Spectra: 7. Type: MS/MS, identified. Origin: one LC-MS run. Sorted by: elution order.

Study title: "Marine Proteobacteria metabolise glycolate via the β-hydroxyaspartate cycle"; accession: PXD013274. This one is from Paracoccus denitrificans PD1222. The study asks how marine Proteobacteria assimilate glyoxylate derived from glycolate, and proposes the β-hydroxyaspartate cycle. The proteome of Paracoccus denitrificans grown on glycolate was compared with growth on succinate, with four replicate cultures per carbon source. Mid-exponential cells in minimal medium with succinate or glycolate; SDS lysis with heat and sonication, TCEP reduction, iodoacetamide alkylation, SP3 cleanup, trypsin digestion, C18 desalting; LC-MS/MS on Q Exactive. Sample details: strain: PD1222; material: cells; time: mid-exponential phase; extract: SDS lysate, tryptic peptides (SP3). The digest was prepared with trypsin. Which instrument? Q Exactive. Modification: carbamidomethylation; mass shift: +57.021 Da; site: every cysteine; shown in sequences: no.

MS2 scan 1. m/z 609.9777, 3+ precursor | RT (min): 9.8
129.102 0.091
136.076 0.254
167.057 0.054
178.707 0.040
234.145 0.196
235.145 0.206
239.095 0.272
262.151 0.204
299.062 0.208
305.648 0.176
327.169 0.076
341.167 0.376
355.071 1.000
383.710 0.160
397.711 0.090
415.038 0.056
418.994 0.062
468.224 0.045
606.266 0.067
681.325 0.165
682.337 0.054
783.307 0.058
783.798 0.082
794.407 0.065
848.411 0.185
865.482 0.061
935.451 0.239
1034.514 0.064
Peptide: RMGHAGAIVSGGKGDAESK
Probability correct: 90%
Peak assignments:
129.102 0.091 [y1-H2O]
136.076 0.254 [?]
167.057 0.054 [?]
178.707 0.040 [?]
234.145 0.196 [y2]
235.145 0.206 [?]
239.095 0.272 [?]
262.151 0.204 [?]
299.062 0.208 [?]
305.648 0.176 [b6++]
327.169 0.076 [?]
341.167 0.376 [b7++]
355.071 1.000 [?]
383.710 0.160 [?]
397.711 0.090 [b8++]
415.038 0.056 [?]
418.994 0.062 [?]
468.224 0.045 [y10++]
606.266 0.067 [y6]
681.325 0.165 [b7]
682.337 0.054 [?]
783.307 0.058 [?]
783.798 0.082 [?]
794.407 0.065 [b8]
848.411 0.185 [y9]
865.482 0.061 [?]
935.451 0.239 [y10]
1034.514 0.064 [y11]

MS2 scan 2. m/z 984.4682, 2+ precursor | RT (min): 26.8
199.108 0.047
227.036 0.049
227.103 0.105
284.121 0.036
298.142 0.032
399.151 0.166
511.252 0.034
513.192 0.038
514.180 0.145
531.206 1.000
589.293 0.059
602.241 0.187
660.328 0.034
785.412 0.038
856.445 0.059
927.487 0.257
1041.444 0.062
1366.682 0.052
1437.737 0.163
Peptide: SKAVQAEAAAPAEAAAPEGDN
Probability correct: 90%
Peak assignments:
199.108 0.047 [b2-NH3]
227.036 0.049 [?]
227.103 0.105 [int PE]
284.121 0.036 [int PEG]
298.142 0.032 [?]
399.151 0.166 [int PEGD]
511.252 0.034 [int PAEAAA]
513.192 0.038 [y5-H2O]
514.180 0.145 [y5-NH3]
531.206 1.000 [y5]
589.293 0.059 [?]
602.241 0.187 [y6]
660.328 0.034 [?]
785.412 0.038 [b8]
856.445 0.059 [b9]
927.487 0.257 [b10]
1041.444 0.062 [y11]
1366.682 0.052 [b15]
1437.737 0.163 [b16]

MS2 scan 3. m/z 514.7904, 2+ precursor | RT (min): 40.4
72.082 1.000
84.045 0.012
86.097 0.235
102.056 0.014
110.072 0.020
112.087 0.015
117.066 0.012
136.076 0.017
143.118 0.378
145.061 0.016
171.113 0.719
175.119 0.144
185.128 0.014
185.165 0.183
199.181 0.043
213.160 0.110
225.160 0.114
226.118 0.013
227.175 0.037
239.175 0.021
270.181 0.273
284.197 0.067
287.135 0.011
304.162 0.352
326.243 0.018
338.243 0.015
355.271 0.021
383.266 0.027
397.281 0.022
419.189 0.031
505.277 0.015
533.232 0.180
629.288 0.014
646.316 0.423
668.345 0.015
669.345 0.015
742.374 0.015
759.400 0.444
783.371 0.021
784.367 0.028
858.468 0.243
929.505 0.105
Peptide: VAVLLNDER
Probability correct: 99%
Peak assignments:
72.082 1.000 [imm. V]
84.045 0.012 [imm. E-H2O]
86.097 0.235 [imm. L/I]
102.056 0.014 [imm. E]
110.072 0.020 [?]
112.087 0.015 [imm. R-NH3]
117.066 0.012 [?]
136.076 0.017 [?]
143.118 0.378 [a2]
145.061 0.016 [?]
171.113 0.719 [b2]
175.119 0.144 [y1]
185.128 0.014 [?]
185.165 0.183 [int VL-CO]
199.181 0.043 [int LL-CO]
213.160 0.110 [int VL]
225.160 0.114 [?]
226.118 0.013 [?]
227.175 0.037 [int LL]
239.175 0.021 [?]
270.181 0.273 [b3]
284.197 0.067 [int AVL]
287.135 0.011 [y2-NH3]
304.162 0.352 [y2]
326.243 0.018 [int VLL]
338.243 0.015 [?]
355.271 0.021 [a4]
383.266 0.027 [b4]
397.281 0.022 [int AVLL]
419.189 0.031 [y3]
505.277 0.015 [?]
533.232 0.180 [y4]
629.288 0.014 [y5-NH3]
646.316 0.423 [y5]
668.345 0.015 [?]
669.345 0.015 [?]
742.374 0.015 [y6-NH3]
759.400 0.444 [y6]
783.371 0.021 [?]
784.367 0.028 [?]
858.468 0.243 [y7]
929.505 0.105 [y8]

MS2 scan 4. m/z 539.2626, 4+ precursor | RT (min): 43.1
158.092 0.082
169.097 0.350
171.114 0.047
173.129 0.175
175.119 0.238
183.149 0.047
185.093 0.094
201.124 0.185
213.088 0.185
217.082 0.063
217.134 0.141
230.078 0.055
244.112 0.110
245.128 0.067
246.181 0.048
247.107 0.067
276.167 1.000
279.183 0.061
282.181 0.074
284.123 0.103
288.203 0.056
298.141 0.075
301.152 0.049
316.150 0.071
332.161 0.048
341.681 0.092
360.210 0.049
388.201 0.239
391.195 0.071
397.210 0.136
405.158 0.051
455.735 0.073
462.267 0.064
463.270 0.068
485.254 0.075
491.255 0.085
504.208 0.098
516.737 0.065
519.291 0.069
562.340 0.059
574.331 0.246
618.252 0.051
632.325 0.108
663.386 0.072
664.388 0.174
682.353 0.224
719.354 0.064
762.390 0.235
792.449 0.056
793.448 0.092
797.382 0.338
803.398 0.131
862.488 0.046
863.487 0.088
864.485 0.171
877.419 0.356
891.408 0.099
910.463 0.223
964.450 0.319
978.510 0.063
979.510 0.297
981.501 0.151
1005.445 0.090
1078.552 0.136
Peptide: KVCPFSGDNAPAIDYKDTR
Probability correct: 99%
Peak assignments:
158.092 0.082 [y1-NH3]
169.097 0.350 [int AP]
171.114 0.047 [?]
173.129 0.175 [?]
175.119 0.238 [y1]
183.149 0.047 [?]
185.093 0.094 [?]
201.124 0.185 [?]
213.088 0.185 [?]
217.082 0.063 [int DT]
217.134 0.141 [int PF-CO]
230.078 0.055 [int DN]
244.112 0.110 [?]
245.128 0.067 [int PF]
246.181 0.048 [?]
247.107 0.067 [?]
276.167 1.000 [y2]
279.183 0.061 [?]
282.181 0.074 [int PAI]
284.123 0.103 [?]
288.203 0.056 [?]
298.141 0.075 [?]
301.152 0.049 [?]
316.150 0.071 [?]
332.161 0.048 [int PFS]
341.681 0.092 [y5++]
360.210 0.049 [a3]
388.201 0.239 [b3]
391.195 0.071 [y3]
397.210 0.136 [int PAID]
405.158 0.051 [int CPF]
455.735 0.073 [y7++]
462.267 0.064 [?]
463.270 0.068 [?]
485.254 0.075 [b4]
491.255 0.085 [y8++]
504.208 0.098 [int PFSGD]
516.737 0.065 [?]
519.291 0.069 [y4]
562.340 0.059 [?]
574.331 0.246 [?]
618.252 0.051 [int PFSGDN]
632.325 0.108 [b5]
663.386 0.072 [?]
664.388 0.174 [?]
682.353 0.224 [y5]
719.354 0.064 [b6]
762.390 0.235 [?]
792.449 0.056 [?]
793.448 0.092 [?]
797.382 0.338 [y6]
803.398 0.131 [?]
862.488 0.046 [?]
863.487 0.088 [?]
864.485 0.171 [?]
877.419 0.356 [?]
891.408 0.099 [b8]
910.463 0.223 [y7]
964.450 0.319 [?]
978.510 0.063 [?]
979.510 0.297 [?]
981.501 0.151 [y8]
1005.445 0.090 [b9]
1078.552 0.136 [y9]

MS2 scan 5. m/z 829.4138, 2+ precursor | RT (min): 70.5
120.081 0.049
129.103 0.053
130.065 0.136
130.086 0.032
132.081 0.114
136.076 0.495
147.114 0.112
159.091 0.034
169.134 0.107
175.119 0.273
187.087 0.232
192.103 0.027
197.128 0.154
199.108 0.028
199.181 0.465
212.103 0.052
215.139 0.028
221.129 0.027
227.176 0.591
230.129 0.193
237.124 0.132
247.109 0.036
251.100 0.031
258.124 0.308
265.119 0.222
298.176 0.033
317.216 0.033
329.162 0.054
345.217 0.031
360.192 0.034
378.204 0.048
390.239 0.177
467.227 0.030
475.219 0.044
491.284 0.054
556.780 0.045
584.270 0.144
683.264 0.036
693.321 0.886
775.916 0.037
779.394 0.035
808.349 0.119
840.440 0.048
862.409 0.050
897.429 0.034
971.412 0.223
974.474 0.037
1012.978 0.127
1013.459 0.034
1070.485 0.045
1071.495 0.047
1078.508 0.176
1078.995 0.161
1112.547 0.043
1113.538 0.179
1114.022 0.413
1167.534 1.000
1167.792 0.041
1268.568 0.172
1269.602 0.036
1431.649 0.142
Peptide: ILYTPVYDPEYER
Probability correct: 90%
Peak assignments:
120.081 0.049 [?]
129.103 0.053 [?]
130.065 0.136 [?]
130.086 0.032 [?]
132.081 0.114 [?]
136.076 0.495 [imm. Y]
147.114 0.112 [?]
159.091 0.034 [?]
169.134 0.107 [int PV-CO]
175.119 0.273 [y1]
187.087 0.232 [?]
192.103 0.027 [?]
197.128 0.154 [int PV]
199.108 0.028 [int TP]
199.181 0.465 [a2]
212.103 0.052 [?]
215.139 0.028 [?]
221.129 0.027 [?]
227.176 0.591 [b2]
230.129 0.193 [?]
237.124 0.132 [int YT-CO]
247.109 0.036 [int YT-H2O]
251.100 0.031 [?]
258.124 0.308 [?]
265.119 0.222 [int YT]
298.176 0.033 [int TPV]
317.216 0.033 [?]
329.162 0.054 [?]
345.217 0.031 [?]
360.192 0.034 [int PVY]
378.204 0.048 [int LYT]
390.239 0.177 [b3]
467.227 0.030 [y3]
475.219 0.044 [int PVYD]
491.284 0.054 [b4]
556.780 0.045 [?]
584.270 0.144 [y9++]
683.264 0.036 [?]
693.321 0.886 [y5]
775.916 0.037 [?]
779.394 0.035 [?]
808.349 0.119 [y6]
840.440 0.048 [?]
862.409 0.050 [?]
897.429 0.034 [?]
971.412 0.223 [y7]
974.474 0.037 [?]
1012.978 0.127 [?]
1013.459 0.034 [?]
1070.485 0.045 [y8]
1071.495 0.047 [y8 isotope]
1078.508 0.176 [?]
1078.995 0.161 [?]
1112.547 0.043 [?]
1113.538 0.179 [?]
1114.022 0.413 [?]
1167.534 1.000 [y9]
1167.792 0.041 [?]
1268.568 0.172 [?]
1269.602 0.036 [?]
1431.649 0.142 [y11]

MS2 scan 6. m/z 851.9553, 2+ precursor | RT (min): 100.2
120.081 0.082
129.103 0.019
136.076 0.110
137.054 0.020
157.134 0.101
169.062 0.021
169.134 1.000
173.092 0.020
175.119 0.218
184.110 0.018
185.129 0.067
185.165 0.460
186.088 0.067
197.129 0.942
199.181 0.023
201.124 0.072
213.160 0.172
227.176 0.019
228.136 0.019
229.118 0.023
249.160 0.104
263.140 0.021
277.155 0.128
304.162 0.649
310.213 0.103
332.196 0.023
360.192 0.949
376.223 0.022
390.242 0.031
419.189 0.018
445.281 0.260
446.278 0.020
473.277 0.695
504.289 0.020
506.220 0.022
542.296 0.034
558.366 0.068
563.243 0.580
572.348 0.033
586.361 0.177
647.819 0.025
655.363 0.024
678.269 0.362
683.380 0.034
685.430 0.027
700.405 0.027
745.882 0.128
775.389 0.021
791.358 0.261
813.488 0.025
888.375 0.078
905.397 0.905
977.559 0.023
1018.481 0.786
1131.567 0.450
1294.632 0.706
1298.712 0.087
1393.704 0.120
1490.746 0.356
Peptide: LVPVYLINLDGSDER
Probability correct: 99%
Peak assignments:
120.081 0.082 [?]
129.103 0.019 [?]
136.076 0.110 [imm. Y]
137.054 0.020 [?]
157.134 0.101 [?]
169.062 0.021 [?]
169.134 1.000 [int VP-CO]
173.092 0.020 [?]
175.119 0.218 [y1]
184.110 0.018 [?]
185.129 0.067 [?]
185.165 0.460 [a2]
186.088 0.067 [?]
197.129 0.942 [int VP]
199.181 0.023 [int LI-CO]
201.124 0.072 [int LD-CO]
213.160 0.172 [b2]
227.176 0.019 [int LI]
228.136 0.019 [int IN]
229.118 0.023 [int LD]
249.160 0.104 [int YL-CO]
263.140 0.021 [int VY]
277.155 0.128 [int YL]
304.162 0.649 [y2]
310.213 0.103 [b3]
332.196 0.023 [?]
360.192 0.949 [int PVY]
376.223 0.022 [int VYL]
390.242 0.031 [int YLI]
419.189 0.018 [y3]
445.281 0.260 [?]
446.278 0.020 [?]
473.277 0.695 [int PVYL]
504.289 0.020 [?]
506.220 0.022 [y4]
542.296 0.034 [?]
558.366 0.068 [?]
563.243 0.580 [y5]
572.348 0.033 [b5]
586.361 0.177 [int PVYLI]
647.819 0.025 [y11++]
655.363 0.024 [?]
678.269 0.362 [y6]
683.380 0.034 [?]
685.430 0.027 [b6]
700.405 0.027 [int PVYLIN]
745.882 0.128 [y13++]
775.389 0.021 [?]
791.358 0.261 [y7]
813.488 0.025 [?]
888.375 0.078 [y8-NH3]
905.397 0.905 [y8]
977.559 0.023 [?]
1018.481 0.786 [y9]
1131.567 0.450 [y10]
1294.632 0.706 [y11]
1298.712 0.087 [?]
1393.704 0.120 [y12]
1490.746 0.356 [y13]

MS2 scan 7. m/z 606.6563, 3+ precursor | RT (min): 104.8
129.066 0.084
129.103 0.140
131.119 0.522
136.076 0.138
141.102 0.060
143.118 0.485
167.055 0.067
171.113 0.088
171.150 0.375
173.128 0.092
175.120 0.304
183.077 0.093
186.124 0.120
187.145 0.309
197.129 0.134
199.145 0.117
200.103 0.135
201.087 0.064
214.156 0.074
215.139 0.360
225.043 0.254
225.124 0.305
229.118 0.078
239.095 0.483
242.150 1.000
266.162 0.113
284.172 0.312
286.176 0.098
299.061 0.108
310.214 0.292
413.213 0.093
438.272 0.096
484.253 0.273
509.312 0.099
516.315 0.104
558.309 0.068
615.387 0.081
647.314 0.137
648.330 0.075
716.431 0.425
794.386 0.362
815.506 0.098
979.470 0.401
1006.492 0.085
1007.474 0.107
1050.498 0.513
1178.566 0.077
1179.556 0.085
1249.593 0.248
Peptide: IQLTLAQAGQFYAEHK
Probability correct: 99%
Peak assignments:
129.066 0.084 [?]
129.103 0.140 [y1-H2O]
131.119 0.522 [?]
136.076 0.138 [imm. Y]
141.102 0.060 [?]
143.118 0.485 [?]
167.055 0.067 [?]
171.113 0.088 [?]
171.150 0.375 [?]
173.128 0.092 [?]
175.120 0.304 [?]
183.077 0.093 [?]
186.124 0.120 [?]
187.145 0.309 [?]
197.129 0.134 [?]
199.145 0.117 [?]
200.103 0.135 [?]
201.087 0.064 [?]
214.156 0.074 [a2]
215.139 0.360 [?]
225.043 0.254 [?]
225.124 0.305 [b2-NH3]
229.118 0.078 [?]
239.095 0.483 [?]
242.150 1.000 [b2]
266.162 0.113 [y2-H2O]
284.172 0.312 [y2]
286.176 0.098 [int TLA]
299.061 0.108 [?]
310.214 0.292 [?]
413.213 0.093 [y3]
438.272 0.096 [b4-H2O]
484.253 0.273 [y4]
509.312 0.099 [?]
516.315 0.104 [?]
558.309 0.068 [?]
615.387 0.081 [?]
647.314 0.137 [y5]
648.330 0.075 [?]
716.431 0.425 [?]
794.386 0.362 [y6]
815.506 0.098 [?]
979.470 0.401 [y8]
1006.492 0.085 [?]
1007.474 0.107 [?]
1050.498 0.513 [y9]
1178.566 0.077 [y10]
1179.556 0.085 [?]
1249.593 0.248 [y11]